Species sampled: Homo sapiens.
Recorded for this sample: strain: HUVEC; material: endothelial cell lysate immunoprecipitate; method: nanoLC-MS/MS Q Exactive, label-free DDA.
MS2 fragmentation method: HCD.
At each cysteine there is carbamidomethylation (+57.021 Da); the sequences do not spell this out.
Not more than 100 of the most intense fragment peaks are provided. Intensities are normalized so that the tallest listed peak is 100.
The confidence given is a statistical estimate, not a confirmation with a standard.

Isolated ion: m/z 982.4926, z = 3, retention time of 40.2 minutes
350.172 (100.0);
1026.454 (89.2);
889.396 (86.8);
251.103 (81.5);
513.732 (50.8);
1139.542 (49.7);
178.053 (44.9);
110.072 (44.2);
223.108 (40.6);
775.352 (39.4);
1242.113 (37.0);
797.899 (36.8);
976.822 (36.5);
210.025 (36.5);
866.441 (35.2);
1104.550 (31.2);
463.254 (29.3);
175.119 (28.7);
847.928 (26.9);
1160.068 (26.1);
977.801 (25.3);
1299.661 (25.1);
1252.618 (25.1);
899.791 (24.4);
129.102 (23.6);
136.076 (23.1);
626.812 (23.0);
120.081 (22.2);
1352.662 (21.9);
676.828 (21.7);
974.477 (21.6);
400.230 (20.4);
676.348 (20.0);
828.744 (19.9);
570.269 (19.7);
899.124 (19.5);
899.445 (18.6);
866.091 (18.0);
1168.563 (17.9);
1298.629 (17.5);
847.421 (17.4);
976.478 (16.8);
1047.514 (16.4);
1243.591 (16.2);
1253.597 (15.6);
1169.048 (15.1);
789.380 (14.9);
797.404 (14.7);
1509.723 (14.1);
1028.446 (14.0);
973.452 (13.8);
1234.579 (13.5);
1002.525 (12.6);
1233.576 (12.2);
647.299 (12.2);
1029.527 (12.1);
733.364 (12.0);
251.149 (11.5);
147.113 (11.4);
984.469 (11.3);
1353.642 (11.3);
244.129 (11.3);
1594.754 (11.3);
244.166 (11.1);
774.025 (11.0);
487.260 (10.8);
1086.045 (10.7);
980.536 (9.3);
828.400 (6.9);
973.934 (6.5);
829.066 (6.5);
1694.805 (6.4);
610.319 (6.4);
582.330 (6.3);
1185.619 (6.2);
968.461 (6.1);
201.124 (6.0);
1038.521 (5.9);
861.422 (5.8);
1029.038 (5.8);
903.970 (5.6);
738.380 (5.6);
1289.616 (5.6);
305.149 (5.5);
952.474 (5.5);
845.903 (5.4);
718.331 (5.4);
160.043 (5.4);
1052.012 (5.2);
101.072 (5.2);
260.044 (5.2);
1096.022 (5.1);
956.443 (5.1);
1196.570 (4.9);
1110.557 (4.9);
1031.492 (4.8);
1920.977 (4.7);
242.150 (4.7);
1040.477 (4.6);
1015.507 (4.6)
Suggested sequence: SYVLFQNKEQDLEVILHNGACSPGAR [very strong]
Formula: C128H201N37O41S
Monoisotopic mass: 2944.4501 Da
Precursor mass error: +2.0 ppm
Cleavages seen: 20 of 25
Protein match: von Willebrand factor (VWF, P04275)
Location: 1973-1998
Species: Homo sapiens
Stretches of unproven order: S1-Y2, E9-D11, P23-A25
Annotation:
ion	m/z
Q immonium	101.072
H immonium	110.072
F immonium	120.081
Y immonium	136.076
y1	175.119
a2	223.108
b2	251.103
internal-LH	251.149
b3	350.172
y4	400.230
b4	463.254
y5	487.260
y10²⁺	513.732
y11²⁺	570.269
a5	582.330
b5	610.319
y12²⁺	626.812
y6	647.299
y13²⁺	676.348
b11²⁺	676.828
y7	718.331
b12²⁺	733.364
b6	738.380
y8	775.352
b13-NH3²⁺	789.380
y15²⁺	797.404
b13²⁺	797.899
y16-H2O²⁺	845.903
b14²⁺	847.421
b14²⁺ M+1	847.928
y9	889.396
y24³⁺	899.124
b15²⁺	903.970
y18-H2O²⁺	974.477
p-H2O³⁺	976.478
p-NH3³⁺	976.822
b8	980.536
y10	1026.454
b17²⁺	1029.038
y19-H2O²⁺	1038.521
y19²⁺	1047.514
b18²⁺	1086.045
y20-NH3²⁺	1096.022
y20²⁺	1104.550
y11	1139.542
y21-NH3²⁺	1160.068
y21²⁺	1168.563
y22-NH3²⁺	1233.576
y22²⁺	1242.113
y12	1252.618
y23²⁺	1298.629
b11	1352.662
b13	1594.754